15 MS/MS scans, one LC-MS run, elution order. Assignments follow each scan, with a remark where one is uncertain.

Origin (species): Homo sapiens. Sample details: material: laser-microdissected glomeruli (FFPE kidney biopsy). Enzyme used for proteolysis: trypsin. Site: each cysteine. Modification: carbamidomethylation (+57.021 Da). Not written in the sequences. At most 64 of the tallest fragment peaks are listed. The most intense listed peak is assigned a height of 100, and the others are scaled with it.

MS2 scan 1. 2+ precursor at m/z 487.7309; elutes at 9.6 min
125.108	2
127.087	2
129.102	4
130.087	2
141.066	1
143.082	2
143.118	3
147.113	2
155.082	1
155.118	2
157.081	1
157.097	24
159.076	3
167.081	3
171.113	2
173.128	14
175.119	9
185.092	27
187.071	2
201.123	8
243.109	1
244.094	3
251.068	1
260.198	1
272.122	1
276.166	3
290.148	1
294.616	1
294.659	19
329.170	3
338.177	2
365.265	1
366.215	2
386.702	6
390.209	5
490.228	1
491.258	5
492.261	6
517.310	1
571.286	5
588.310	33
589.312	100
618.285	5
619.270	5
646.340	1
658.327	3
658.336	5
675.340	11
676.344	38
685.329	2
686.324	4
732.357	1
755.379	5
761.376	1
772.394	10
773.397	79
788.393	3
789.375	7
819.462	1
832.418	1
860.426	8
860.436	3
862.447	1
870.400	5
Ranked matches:
  NAGIEAQ(+0.98)DR - 0.85
  other - 0.15
Theoretical neutral mass: 973.4465 Da
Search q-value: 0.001
Protein match: Isoform 2 of Synaptopodin (SYNPO, Q8N3V7-2)
Location: 670-678
Identified fragments: y1 = 175.119, y2 = 290.148, y4 = 490.228, y5 = 619.270, y6 = 732.357, y7 = 789.375, y8 = 860.426, b3 = 243.109, b4-18 = 338.177

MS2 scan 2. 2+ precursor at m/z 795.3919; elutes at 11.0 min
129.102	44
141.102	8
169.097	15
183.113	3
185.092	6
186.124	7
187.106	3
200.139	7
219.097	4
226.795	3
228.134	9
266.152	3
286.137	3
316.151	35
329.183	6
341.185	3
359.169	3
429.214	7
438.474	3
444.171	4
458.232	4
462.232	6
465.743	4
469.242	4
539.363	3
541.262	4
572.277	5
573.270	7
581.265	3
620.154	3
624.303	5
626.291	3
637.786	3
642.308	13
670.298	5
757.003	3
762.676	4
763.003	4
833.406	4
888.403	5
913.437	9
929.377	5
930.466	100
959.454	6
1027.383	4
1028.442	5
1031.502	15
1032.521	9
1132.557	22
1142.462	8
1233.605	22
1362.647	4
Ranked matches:
  AGVETTTPSK(+27.99)QSNNK - 0.85
  other - 0.15
Theoretical neutral mass: 1588.7693 Da
Identified fragments: y4 = 462.232, y7 = 833.406, y8 = 930.466, y8^2 = 465.743, y9 = 1031.502, y10 = 1132.557, y11 = 1233.605, y12 = 1362.647, b3 = 228.134, b5 = 458.232, y1-18 = 129.102, y5-18 = 572.277, y5-17 = 573.270, y8-17 = 913.437, b6-18 = 541.262, b7-18 = 642.308, a3 = 200.139, int PS = 185.092, int GVE = 286.137, int PSK(+27.99)Q = 469.242

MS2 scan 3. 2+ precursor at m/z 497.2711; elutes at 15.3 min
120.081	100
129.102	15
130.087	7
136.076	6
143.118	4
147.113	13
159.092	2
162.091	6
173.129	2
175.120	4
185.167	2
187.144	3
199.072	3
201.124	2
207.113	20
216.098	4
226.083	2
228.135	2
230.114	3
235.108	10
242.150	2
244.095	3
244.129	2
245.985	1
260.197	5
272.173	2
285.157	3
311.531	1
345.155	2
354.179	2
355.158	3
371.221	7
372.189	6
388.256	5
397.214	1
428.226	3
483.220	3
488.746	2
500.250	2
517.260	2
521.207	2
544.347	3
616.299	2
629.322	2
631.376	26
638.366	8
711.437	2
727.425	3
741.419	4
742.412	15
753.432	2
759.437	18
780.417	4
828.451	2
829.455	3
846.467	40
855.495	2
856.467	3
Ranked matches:
  FSQSK(+27.99)QLK - 0.90
Theoretical neutral mass: 992.5291 Da
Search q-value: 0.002
Protein match: Neprilysin (MME, P08473)
Location: 517-524
Identified fragments: y1 = 147.113, y2 = 260.197, y3 = 388.256, y4 = 544.347, y5 = 631.376, y6 = 759.437, y7 = 846.467, b2 = 235.108, y1-18 = 129.102, y1-17 = 130.087, y6-18 = 741.419, y6-17 = 742.412, y6-18^2 = 371.221, y7-18 = 828.451, b3-18 = 345.155, a2 = 207.113, int SQ = 216.098, int QL = 242.150, int SK(+27.99) = 244.129, int K(+27.99)Q = 285.157, int QSK(+27.99)-18 = 354.179, int QSK(+27.99) = 372.189, int QSK(+27.99)Q = 500.250, imm F = 120.081

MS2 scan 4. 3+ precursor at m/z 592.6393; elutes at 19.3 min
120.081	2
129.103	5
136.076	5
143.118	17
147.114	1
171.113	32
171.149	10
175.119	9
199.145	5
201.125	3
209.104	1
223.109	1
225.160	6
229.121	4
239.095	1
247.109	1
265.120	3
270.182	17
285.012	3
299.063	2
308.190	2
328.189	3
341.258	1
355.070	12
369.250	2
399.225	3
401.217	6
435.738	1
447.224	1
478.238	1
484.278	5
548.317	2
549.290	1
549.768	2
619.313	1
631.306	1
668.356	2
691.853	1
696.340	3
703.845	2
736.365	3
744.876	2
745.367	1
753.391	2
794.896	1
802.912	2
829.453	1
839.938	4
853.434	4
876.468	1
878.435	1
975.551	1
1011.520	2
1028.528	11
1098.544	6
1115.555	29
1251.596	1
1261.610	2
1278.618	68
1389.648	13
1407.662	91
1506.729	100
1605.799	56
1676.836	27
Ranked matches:
  VAVVQYSGTGQQRPER as its M+1 isotope - 0.80
  VAVVQ(+0.98)YSGTGQQRPER - 0.05
Either deamidation, or the instrument picked a heavier isotope.
Protein match: Collagen alpha-1(VI) chain (COL6A1, P12109)
Location: 873-888
Identified fragments, assuming the first: y1 = 175.119, y3 = 401.217, y9 = 1028.528, y10 = 1115.555, y11 = 1278.618, y12^2 = 703.845, y14^2 = 802.912, b2 = 171.113, b3 = 270.182, b4 = 369.250, y5-17 = 668.356, y7-17 = 853.434, y10-17 = 1098.544, y10-17^2 = 549.768, y11-17^2 = 631.306, y12-17 = 1389.648, a2 = 143.118, a4 = 341.258, imm Y = 136.076

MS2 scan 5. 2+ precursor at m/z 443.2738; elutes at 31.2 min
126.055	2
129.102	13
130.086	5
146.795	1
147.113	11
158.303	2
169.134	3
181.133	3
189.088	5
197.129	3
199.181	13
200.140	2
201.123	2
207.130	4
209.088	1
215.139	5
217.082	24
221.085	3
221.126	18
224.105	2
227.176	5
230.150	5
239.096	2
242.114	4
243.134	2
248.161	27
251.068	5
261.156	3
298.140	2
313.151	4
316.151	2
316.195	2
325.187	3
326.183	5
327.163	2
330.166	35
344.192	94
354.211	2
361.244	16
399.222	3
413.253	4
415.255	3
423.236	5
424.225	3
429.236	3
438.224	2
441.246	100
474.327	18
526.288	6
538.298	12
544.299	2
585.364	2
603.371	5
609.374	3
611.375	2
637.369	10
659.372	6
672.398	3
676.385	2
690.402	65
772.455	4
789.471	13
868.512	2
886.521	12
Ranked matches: unknown

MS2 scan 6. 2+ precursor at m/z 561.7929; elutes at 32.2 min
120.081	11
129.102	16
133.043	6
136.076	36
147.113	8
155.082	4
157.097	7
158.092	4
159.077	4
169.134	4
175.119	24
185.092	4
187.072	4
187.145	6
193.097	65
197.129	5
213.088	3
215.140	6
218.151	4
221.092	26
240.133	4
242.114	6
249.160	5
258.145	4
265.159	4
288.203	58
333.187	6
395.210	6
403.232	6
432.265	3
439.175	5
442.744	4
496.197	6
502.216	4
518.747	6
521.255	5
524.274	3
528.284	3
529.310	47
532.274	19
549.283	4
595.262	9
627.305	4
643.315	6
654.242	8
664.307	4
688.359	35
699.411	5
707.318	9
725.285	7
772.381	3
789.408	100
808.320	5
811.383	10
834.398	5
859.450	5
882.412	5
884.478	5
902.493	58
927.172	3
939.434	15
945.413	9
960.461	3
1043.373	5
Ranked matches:
  GYLTK(+27.99)EDLR - 0.90
Theoretical neutral mass: 1121.5717 Da
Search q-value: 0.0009
Protein match: Protein S100-A10 (S100A10, P60903)
Location: 24-32
Identified fragments: y1 = 175.119, y2 = 288.203, y3 = 403.232, y4 = 532.274, y5 = 688.359, y6 = 789.408, y6^2 = 395.210, y7 = 902.493, b2 = 221.092, y1-17 = 158.092, y6-17 = 772.381, y7-18 = 884.478, y7-18^2 = 442.744, y8-18^2 = 524.274, a2 = 193.097, int LT-28 = 187.145, int LT-18 = 197.129, int LT = 215.140, int TK(+27.99)-18 = 240.133, int TK(+27.99) = 258.145, int TK(+27.99)ED = 502.216, imm Y = 136.076

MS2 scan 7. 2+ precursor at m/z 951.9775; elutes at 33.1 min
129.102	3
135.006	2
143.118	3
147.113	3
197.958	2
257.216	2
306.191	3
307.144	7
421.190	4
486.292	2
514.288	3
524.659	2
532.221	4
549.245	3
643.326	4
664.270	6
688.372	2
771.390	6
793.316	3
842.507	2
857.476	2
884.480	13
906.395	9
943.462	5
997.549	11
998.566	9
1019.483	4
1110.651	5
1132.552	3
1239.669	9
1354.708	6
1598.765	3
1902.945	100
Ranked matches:
  K(+14.02)LEEEQIILEDQNCK - 0.70
  KLEE(+14.02)EQIILEDQNCK - 0.10
  KLE(+14.02)EEQIILEDQNCK - 0.10
Same sequence; the site is what is uncertain.
Protein match: Myosin-9 (MYH9, P35579)
Location: 975-989
Identified fragments, assuming the first: y1 = 147.113, y2 = 307.144, y3 = 421.190, y4 = 549.245, y5 = 664.270, y6 = 793.316, y7 = 906.395, y8 = 1019.483, y9 = 1132.552, b4 = 514.288, b5 = 643.326, b6 = 771.390, b7 = 884.480, b8 = 997.549, b9 = 1110.651, b10 = 1239.669, b11 = 1354.708, y1-18 = 129.102, y4-17 = 532.221, a4 = 486.292, precursor-17^2 = 943.462, precursor = 1902.945

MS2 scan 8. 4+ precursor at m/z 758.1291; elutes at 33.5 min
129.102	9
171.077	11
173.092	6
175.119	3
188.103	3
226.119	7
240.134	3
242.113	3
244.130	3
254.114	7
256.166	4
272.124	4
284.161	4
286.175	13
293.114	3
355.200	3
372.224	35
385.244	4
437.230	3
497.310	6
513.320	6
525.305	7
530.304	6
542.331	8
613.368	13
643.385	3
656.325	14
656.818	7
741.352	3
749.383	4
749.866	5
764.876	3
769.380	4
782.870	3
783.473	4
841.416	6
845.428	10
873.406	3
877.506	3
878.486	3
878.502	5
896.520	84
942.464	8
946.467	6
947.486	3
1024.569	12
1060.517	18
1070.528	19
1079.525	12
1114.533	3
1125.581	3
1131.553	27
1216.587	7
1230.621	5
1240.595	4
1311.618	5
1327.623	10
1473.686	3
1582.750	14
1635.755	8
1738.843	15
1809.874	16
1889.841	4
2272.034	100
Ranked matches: unassigned

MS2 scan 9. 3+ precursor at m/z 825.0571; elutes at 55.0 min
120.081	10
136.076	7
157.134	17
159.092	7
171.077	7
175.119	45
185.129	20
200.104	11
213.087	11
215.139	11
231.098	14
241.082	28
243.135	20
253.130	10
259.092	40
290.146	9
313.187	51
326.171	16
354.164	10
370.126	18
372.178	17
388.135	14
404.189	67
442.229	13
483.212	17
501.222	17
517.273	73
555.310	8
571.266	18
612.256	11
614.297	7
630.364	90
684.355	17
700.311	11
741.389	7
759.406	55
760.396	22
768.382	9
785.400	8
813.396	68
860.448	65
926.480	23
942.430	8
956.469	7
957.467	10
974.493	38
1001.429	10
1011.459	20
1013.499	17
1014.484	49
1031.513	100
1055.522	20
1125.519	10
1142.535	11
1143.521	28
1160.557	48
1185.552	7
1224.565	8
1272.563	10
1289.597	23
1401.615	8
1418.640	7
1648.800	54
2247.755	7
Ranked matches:
  IAQLEEELEEEQ(+0.98)GNTELINDR - 0.90
Theoretical neutral mass: 2472.1504 Da
Protein match: Myosin-9 (MYH9, P35579)
Location: 1731-1751
Identified fragments: y1 = 175.119, y2 = 290.146, y3 = 404.189, y4 = 517.273, y6 = 759.406, y7 = 860.448, y8 = 974.493, y9 = 1031.513, y10 = 1160.557, y11 = 1289.597, y12 = 1418.640, b2 = 185.129, b3 = 313.187, b5 = 555.310, b6 = 684.355, b7 = 813.396, b8 = 926.480, b9 = 1055.522, y6-18 = 741.389, y8-17 = 957.467, y9-18 = 1013.499, y9-17 = 1014.484, y10-18 = 1142.535, y10-17 = 1143.521, y11-17 = 1272.563, y12-17 = 1401.615, a2 = 157.134, a7 = 785.400, int AQ = 200.104, int TE-18 = 213.087, int LE-28 = 215.139, int TE = 231.098, int EE-18 = 241.082, int LE = 243.135, int EE = 259.092, int LEE-18 = 354.164, int EEE-18 = 370.126, int LEE = 372.178, int EEE = 388.135, int AQLE = 442.229, int LEEE = 501.222

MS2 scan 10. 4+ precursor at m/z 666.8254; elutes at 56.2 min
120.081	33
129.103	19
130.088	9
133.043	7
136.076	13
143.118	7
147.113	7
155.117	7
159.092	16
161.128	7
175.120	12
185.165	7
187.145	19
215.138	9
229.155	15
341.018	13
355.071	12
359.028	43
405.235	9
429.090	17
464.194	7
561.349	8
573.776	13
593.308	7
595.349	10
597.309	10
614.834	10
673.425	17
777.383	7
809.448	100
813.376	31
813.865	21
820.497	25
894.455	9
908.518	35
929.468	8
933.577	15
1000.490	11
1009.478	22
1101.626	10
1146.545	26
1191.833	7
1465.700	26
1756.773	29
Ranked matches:
  LVRPEVDVMCTAFHDNE(+14.02)ETFLK - 0.20
  LVRPEVDVMCTAFHDNEE(+14.02)TFLK - 0.20
  other - 0.60
Same sequence; the site is what is uncertain.
Identified fragments, assuming the first: y1 = 147.113, y7 = 894.455, y8 = 1009.478, y9 = 1146.545, y9^2 = 573.776, y12 = 1465.700, y13^2 = 813.376, y14 = 1756.773, b5 = 595.349, b7 = 809.448, b7^2 = 405.235, b8 = 908.518, y1-18 = 129.103, y1-17 = 130.088, a2 = 185.165, imm F = 120.081, imm C(cam) = 133.043

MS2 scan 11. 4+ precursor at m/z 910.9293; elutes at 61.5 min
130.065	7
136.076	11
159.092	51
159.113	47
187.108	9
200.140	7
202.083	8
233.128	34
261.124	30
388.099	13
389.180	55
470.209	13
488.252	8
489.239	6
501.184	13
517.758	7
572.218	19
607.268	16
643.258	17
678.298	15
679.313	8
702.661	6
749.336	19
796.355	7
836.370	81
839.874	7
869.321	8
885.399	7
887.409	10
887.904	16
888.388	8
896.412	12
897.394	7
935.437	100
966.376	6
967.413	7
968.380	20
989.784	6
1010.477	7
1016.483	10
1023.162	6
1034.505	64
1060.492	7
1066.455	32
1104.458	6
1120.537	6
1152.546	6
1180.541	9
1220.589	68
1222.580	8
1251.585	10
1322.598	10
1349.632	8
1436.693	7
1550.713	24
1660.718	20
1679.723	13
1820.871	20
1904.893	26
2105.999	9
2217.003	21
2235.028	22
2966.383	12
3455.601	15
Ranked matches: none found

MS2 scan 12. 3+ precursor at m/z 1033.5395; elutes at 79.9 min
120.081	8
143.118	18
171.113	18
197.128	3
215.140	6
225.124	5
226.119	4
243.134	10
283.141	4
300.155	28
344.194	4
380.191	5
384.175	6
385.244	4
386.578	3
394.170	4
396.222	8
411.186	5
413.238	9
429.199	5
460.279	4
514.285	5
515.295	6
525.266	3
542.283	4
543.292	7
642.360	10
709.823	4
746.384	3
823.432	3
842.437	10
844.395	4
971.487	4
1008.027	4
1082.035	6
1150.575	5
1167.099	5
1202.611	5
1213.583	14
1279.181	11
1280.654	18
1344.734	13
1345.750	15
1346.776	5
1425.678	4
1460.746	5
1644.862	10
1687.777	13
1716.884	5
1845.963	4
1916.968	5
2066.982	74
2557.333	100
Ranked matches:
  GLELEPGAGLFVAQAGGADPDKFQ(+0.98)GVIAELK - 0.80
  other - 0.20
Identified fragments: y4 = 460.279, y12 = 1345.750, y13 = 1460.746, y16^2 = 823.432, y17 = 1716.884, y20^2 = 1008.027, y26 = 2557.333, y26^2 = 1279.181, b2 = 171.113, b3 = 300.155, b4 = 413.238, b5 = 542.283, a2 = 143.118, a4 = 385.244, a5 = 514.285, int LE-28 = 215.140, int LE-18 = 225.124, int PGA = 226.119, int LE = 243.134, int PGAG = 283.141, int PGAGL = 396.222, int PGAGLF = 543.292, imm F = 120.081

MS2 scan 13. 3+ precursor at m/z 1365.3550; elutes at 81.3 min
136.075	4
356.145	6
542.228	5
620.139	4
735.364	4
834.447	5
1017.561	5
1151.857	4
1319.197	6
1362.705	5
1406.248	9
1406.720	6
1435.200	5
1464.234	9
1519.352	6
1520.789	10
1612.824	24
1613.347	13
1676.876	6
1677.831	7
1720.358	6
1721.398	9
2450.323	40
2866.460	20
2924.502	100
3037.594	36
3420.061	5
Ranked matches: unknown

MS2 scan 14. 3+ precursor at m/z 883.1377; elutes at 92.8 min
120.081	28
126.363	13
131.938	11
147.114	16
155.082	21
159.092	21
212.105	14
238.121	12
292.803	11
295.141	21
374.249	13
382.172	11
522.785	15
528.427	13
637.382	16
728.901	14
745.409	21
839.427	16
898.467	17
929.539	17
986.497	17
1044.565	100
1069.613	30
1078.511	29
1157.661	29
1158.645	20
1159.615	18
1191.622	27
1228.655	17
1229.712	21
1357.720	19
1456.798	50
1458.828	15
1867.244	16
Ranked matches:
  GPGTSFEFALAIVEALN(+0.98)GKEVAAQVK - 0.80
  GPGTSFEFALAIVEALNGKEVAAQ(+0.98)VK - 0.05
Same sequence; the site is what is uncertain.
Protein match: Parkinson disease protein 7 (PARK7, Q99497)
Location: 157-182
Identified fragments, assuming the first: y1 = 147.114, y9 = 929.539, y10 = 1044.565, y10^2 = 522.785, y11 = 1157.661, y13 = 1357.720, y14 = 1456.798, y14^2 = 728.901, b2 = 155.082, b3 = 212.105, b11 = 1078.511, b12 = 1191.622, y22-17^2 = 1159.615, b4-18 = 295.141, b5-18 = 382.172, imm F = 120.081

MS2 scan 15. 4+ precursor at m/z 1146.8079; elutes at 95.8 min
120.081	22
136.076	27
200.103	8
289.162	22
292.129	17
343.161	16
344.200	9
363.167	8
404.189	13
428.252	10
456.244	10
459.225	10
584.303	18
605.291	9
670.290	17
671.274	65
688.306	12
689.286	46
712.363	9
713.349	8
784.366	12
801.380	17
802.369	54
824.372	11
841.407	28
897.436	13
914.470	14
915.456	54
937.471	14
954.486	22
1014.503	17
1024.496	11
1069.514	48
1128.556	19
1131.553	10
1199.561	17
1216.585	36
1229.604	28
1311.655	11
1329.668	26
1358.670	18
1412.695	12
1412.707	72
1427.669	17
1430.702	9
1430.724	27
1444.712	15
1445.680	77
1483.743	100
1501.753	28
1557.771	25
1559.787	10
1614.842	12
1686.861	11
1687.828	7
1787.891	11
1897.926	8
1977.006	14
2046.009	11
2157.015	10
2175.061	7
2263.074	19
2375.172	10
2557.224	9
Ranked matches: unknown